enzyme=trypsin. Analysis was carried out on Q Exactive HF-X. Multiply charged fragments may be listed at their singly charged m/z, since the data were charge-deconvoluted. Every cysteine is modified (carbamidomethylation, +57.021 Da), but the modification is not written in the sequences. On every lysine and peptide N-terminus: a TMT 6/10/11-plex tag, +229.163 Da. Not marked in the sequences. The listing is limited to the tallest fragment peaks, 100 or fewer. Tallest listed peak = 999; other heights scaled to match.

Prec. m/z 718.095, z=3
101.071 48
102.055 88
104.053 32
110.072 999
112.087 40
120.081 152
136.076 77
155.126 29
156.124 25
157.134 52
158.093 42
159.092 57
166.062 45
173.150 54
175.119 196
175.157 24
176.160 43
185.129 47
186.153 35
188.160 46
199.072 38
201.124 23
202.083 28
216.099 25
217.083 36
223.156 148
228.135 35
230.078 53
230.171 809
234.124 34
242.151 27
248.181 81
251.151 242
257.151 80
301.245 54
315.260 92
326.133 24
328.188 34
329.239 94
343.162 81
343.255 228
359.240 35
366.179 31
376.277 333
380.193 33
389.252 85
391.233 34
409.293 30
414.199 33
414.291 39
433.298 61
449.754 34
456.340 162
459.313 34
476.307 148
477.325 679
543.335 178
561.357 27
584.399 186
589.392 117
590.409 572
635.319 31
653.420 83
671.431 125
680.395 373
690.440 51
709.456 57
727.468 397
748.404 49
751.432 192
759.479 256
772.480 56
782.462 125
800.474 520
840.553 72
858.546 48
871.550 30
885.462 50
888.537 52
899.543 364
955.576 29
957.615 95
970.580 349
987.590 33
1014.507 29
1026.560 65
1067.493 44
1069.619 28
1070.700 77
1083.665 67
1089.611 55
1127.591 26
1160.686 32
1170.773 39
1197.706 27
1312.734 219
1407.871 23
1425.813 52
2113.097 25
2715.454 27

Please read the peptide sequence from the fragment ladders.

Precursor: m/z 718.095; charge: 3+; neutral mass: 2151.263 Da.

y ladder (C-terminus first), start = water + proton (19.018):
y1 376.277: +357.259 = K(+229.16)
y2 477.325: +101.048 = T
y3 590.409: +113.084 = L/I
y4 727.468: +137.059 = H
y5 840.553: +113.085 = L/I
y6 955.576: +115.023 = D
y7 1069.619: +114.043 = N
Subtracting the last y ion from MH+: 1082.65 = residues not identified by this step

b ladder, starting at 1.007 for a proton, read from the N-terminus:
b1 343.255: +342.248 = L/I with the terminal +229.16
b2 456.340: +113.085 = L/I
b3 584.399: +128.059 = Q
b4 671.431: +87.032 = S
b5 800.474: +129.043 = E
b6 899.543: +99.069 = V
b7 970.580: +71.037 = A
b8 1083.665: +113.085 = L/I
b9 1197.706: +114.041 = N
b10 1312.734: +115.028 = D
b11 1425.813: +113.079 = L/I

Matched to LIQSEVALNDLHLTK, 2151.267 Da calc. Telling L from I takes more than these masses.

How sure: 0.99
Ions assigned: imm. Q 101.071; imm. E 102.055; imm. H 110.072; AL-CO internal 157.134; AL internal 185.129; SE-H2O internal 199.072; ND-CO internal 202.083; QS internal 216.099; SE internal 217.083; LH-CO internal 223.156; LN internal 228.135; ND internal 230.078; intact tag 230.171; IQ internal 242.151; LH internal 251.151; a1 315.260; LND internal 343.162; b1 343.255; DLH internal 366.179; y1 376.277; ALND internal 414.199; b2 456.340; y2-H2O 459.313; y2 477.325; b3 584.399; y3 590.409; b4-H2O 653.420; b4 671.431; y4-H2O 709.456; y4 727.468; a5 772.480; b5-H2O 782.462; b5 800.474; y5 840.553; a6 871.550; b6 899.543; y6 955.576; b7 970.580; y7 1069.619; b8 1083.665; b9 1197.706; b10 1312.734; b11 1425.813